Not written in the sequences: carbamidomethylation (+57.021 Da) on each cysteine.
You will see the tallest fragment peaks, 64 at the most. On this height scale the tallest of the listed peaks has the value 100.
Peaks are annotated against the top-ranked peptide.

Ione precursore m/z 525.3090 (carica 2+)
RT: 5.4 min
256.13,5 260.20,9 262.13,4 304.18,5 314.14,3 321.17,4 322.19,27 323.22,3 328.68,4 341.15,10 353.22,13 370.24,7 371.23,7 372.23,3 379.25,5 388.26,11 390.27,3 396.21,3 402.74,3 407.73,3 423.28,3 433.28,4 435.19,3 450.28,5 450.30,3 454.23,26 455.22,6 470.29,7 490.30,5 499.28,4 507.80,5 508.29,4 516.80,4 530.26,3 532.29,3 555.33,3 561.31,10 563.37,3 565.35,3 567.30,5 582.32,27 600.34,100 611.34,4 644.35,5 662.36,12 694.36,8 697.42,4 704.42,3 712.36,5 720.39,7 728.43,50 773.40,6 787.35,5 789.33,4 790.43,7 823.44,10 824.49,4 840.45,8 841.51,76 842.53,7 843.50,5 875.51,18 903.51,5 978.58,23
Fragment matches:
y2	260.20
b3-H2O	304.18
b3	322.19
PDQ internal	341.15
y3-H2O	370.24
y3-NH3	371.23
y3	388.26
b4	450.28
PDQL internal	454.23
precursor-NH3++	516.80
y5-H2O	582.32
y5	600.34
b6-H2O	644.35
b6	662.36
y6	728.43
b7-NH3	773.40
b7	790.43
y7-NH3	824.49
y7	841.51
a8	875.51
b8	903.51
y8	978.58
Match: AHLKPDQLK (99%)
Elemental formula: C47H80N14O13
Calculated monoisotopic mass: 1048.6029 Da
Intensity explained: 69%
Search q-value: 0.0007
Observed mass: 1048.603 Da
Stretches of unproven order: P5-D6

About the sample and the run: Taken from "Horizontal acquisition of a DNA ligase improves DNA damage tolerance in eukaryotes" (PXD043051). The sample was prepared from Adineta vaga. The sample: material: whole animal soluble protein extract. The protein sample was treated with trypsin for digestion. Measured on timsTOF Pro.